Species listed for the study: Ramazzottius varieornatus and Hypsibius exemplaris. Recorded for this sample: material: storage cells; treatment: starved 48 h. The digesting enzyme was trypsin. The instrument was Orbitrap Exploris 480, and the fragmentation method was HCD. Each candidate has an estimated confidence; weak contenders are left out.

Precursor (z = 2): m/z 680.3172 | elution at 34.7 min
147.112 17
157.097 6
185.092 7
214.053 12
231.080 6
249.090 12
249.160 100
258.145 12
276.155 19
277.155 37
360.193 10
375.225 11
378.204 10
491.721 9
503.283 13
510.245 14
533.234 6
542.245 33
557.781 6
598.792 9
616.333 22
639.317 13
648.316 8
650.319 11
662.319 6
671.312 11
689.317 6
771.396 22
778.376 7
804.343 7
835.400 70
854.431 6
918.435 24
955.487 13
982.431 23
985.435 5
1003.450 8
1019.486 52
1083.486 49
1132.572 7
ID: YLTM[+15.9949]GQM[+15.9949]GAVEK
Match confidence: 99%
Other contenders: none
PTMs: oxidation on M4 and oxidation on M7; Elemental formula: C57H94N14O20S2; Precursor mass error: -0.9 ppm; Bond coverage: 10 of 11; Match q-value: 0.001; Stretches of unproven order: G8-A9
Fragment annotation:
* 147.112 = y1
* 231.080 = TM[+15.9949]-H2O internal
* 249.090 = TM[+15.9949] internal
* 249.160 = a2
* 258.145 = y2-H2O
* 276.155 = y2
* 277.155 = b2
* 360.193 = b3-H2O
* 375.225 = y3
* 378.204 = b3
* 491.721 = y9^2
* 503.283 = y5
* 510.245 = y10-CH4SO^2
* 533.234 = y10-H2O^2
* 542.245 = y10^2
* 598.792 = y11^2
* 648.316 = prec-CH4SO^2
* 650.319 = y6
* 671.312 = prec-H2O^2
* 771.396 = y8-CH4SO
* 778.376 = y7
* 835.400 = y8
* 918.435 = y9-CH4SO
* 982.431 = y9
* 1019.486 = y10-CH4SO
* 1083.486 = y10
* 1132.572 = y11-CH4SO